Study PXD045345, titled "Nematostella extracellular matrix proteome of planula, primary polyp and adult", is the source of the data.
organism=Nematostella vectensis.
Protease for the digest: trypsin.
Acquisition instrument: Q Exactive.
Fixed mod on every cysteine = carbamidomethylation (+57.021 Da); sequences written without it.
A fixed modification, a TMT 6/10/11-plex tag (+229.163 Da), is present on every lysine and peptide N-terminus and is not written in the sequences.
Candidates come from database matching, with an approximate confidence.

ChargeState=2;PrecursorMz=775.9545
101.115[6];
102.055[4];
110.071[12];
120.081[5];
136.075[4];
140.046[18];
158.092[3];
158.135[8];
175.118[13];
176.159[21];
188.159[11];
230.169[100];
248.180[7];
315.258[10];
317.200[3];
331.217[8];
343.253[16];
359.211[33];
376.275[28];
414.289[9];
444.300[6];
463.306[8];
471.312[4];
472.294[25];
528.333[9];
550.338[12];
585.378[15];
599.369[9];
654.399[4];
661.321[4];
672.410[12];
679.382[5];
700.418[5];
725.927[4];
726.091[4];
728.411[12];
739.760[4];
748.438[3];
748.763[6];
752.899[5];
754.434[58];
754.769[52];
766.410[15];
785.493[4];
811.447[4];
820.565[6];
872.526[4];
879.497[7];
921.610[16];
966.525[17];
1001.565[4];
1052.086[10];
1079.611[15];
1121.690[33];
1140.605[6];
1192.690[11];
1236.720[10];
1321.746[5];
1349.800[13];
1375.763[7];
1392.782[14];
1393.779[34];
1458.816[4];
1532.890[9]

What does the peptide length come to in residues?
It has 10 residues.

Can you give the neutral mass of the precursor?
Neutral mass: 1549.894 Da; formula: (m/z − 1.00728) × 2.

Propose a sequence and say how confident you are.
  EIISLSESSK (99%)

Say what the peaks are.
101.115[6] [?];
102.055[4] [immonium E];
110.071[12] [?];
120.081[5] [?];
136.075[4] [?];
140.046[18] [?];
158.092[3] [?];
158.135[8] [?];
175.118[13] [?];
176.159[21] [?];
188.159[11] [?];
230.169[100] [tag ion];
248.180[7] [?];
315.258[10] [?];
317.200[3] [?];
331.217[8] [a1];
343.253[16] [?];
359.211[33] [b1];
376.275[28] [y1];
414.289[9] [?];
444.300[6] [a2];
463.306[8] [y2];
471.312[4] [?];
472.294[25] [b2];
528.333[9] [?];
550.338[12] [y3];
585.378[15] [b3];
599.369[9] [?];
654.399[4] [b4-H2O];
661.321[4] [?];
672.410[12] [b4];
679.382[5] [y4];
700.418[5] [?];
725.927[4] [?];
726.091[4] [?];
728.411[12] [?];
739.760[4] [?];
748.438[3] [?];
748.763[6] [?];
752.899[5] [?];
754.434[58] [?];
754.769[52] [?];
766.410[15] [y5];
785.493[4] [b5];
811.447[4] [?];
820.565[6] [?];
872.526[4] [b6];
879.497[7] [y6];
921.610[16] [?];
966.525[17] [y7];
1001.565[4] [b7];
1052.086[10] [?];
1079.611[15] [y8];
1121.690[33] [?];
1140.605[6] [?];
1192.690[11] [y9];
1236.720[10] [?];
1321.746[5] [?];
1349.800[13] [?];
1375.763[7] [?];
1392.782[14] [?];
1393.779[34] [?];
1458.816[4] [?];
1532.890[9] [?]